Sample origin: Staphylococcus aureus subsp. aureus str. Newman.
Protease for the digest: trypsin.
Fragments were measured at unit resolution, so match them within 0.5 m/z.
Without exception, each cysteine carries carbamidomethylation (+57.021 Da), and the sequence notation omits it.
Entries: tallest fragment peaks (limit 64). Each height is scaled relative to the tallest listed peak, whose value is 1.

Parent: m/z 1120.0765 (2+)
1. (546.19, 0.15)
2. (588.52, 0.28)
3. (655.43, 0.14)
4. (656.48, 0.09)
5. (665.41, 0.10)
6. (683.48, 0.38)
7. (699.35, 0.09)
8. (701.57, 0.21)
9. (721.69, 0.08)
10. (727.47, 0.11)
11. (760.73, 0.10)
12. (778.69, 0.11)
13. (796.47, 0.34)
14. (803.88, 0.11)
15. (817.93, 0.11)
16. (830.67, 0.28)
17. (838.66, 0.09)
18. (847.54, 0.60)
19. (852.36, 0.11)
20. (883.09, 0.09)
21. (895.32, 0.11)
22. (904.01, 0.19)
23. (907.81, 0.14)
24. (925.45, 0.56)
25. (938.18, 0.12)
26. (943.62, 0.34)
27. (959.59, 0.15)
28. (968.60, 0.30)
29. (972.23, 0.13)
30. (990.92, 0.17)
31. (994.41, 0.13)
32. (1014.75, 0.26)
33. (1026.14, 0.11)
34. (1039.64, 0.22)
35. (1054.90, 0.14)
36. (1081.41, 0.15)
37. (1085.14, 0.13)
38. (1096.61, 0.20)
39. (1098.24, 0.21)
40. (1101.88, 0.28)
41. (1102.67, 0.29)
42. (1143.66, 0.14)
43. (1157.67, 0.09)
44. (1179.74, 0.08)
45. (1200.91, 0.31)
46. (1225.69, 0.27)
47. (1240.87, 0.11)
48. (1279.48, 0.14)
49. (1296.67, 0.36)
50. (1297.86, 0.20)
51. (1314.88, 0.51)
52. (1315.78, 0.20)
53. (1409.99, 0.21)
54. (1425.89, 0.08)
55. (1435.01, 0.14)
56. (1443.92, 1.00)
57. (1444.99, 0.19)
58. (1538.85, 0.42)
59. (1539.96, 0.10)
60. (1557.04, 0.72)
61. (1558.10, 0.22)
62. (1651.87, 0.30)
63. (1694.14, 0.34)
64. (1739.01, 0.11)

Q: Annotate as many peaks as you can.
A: y5 (588.52); a6 (655.43); b6-H2O (665.41); b6 (683.48); y6 (701.57); b7 (796.47); y7 (830.67); y15^2 (847.54); b8 (925.45); y8 (943.62); y17^2 (968.60); y9 (1014.75); y18^2 (1026.14); b9 (1039.64); b10 (1096.61); y10 (1143.66); y11 (1200.91); b11 (1225.69); b12 (1296.67); y12 (1314.88); y12 M+1 (1315.78); y13-H2O (1425.89); y13 (1443.92); y13 M+1 (1444.99); b14 (1538.85); y14 (1557.04); y14 M+1 (1558.10); b15 (1651.87); y15 (1694.14); b16 (1739.01)

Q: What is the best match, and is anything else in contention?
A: STDELHLENGEALEISQLLK
Confidence: 99%